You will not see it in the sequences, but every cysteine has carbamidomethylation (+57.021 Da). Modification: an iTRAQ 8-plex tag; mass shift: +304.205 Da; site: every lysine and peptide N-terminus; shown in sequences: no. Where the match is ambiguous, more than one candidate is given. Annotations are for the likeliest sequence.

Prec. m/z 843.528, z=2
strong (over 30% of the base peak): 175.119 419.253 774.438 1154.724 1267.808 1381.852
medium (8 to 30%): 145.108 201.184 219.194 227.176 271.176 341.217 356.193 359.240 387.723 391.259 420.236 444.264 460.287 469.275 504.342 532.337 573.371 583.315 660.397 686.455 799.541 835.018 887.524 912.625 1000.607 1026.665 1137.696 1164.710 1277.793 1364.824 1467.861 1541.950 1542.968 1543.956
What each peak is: [(175.119, "y1"), (359.240, "y3"), (460.287, "y4"), (573.371, "y5"), (686.455, "y6"), (799.541, "y7"), (912.625, "y8"), (1026.665, "y9"), (1154.724, "y10"), (1267.808, "y11"), (419.253, "b1"), (532.337, "b2"), (660.397, "b3"), (774.438, "b4"), (887.524, "b5"), (1000.607, "b6"), (271.176, "y2-NH3"), (1137.696, "y10-NH3"), (391.259, "a1"), (504.342, "a2"), (835.018, "prec-NH3++"), (227.176, "int(LL)"), (341.217, "int(NLL)"), (356.193, "int(LQN)"), (469.275, "int(LQNL)")]
Top candidate: NLQNLLILTAIR, probability 99%
Monoisotopic mass: 1685.0506 Da
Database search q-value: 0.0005
Source protein: Clathrin heavy chain (CHC, B7G4Y3)
Residues: 1019-1030
Protein's organism: Phaeodactylum tricornutum
Order taken from the database: A10-I11

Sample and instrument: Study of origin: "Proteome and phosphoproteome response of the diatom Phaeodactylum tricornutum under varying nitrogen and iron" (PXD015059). The sample was taken from Phaeodactylum tricornutum. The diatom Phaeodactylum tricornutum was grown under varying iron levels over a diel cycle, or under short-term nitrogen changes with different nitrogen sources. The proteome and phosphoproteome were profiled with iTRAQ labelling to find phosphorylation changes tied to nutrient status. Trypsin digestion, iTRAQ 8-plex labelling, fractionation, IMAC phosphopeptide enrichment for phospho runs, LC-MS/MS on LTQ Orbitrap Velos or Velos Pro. Experimental condition: material: cells. The proteins underwent trypsin digestion. For these measurements the instrument was LTQ Orbitrap Velos.